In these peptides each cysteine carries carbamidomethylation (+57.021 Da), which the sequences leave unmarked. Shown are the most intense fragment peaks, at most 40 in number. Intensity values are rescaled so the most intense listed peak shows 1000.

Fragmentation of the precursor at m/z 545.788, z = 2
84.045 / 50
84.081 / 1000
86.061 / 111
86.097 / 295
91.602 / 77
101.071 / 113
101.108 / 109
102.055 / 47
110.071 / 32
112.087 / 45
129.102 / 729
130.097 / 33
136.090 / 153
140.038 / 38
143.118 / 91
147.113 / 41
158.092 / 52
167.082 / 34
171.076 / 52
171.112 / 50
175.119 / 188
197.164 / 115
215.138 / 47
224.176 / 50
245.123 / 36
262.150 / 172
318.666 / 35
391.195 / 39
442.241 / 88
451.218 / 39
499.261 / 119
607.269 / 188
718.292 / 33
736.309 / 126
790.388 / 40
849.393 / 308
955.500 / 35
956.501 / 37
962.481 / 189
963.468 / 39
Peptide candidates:
1. KLLESEESR [99%]
Mods: none
Calculated mass: 1089.5666 Da
Intensity explained: 58%
Backbone bonds with an ion: 7 of 8
Source protein: Keratin, type II cytoskeletal 79 (KRT79, Q5XKE5)
Position in protein: 448-456
Order not shown by the fragments: S5-E6
Peak annotations:
  175.119 y1
  262.150 y2
  391.195 y3
  607.269 y5
  736.309 y6
  849.393 y7
  962.481 y8
  158.092 y1-NH3
  245.123 y2-NH3
  718.292 y6-H2O
  224.176 b2-H2O
  101.108 a1
  84.045 E-H2O immonium
  84.081 K-NH3 immonium
  86.097 L/I immonium
  102.055 E immonium
  112.087 R-NH3 immonium

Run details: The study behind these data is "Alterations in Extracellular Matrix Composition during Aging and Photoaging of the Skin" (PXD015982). Taxonomy: Homo sapiens. Recorded for this sample: material: skin, inner arm (sun-protected). Proteolytic enzyme: trypsin. The instrument used was LTQ Orbitrap Velos.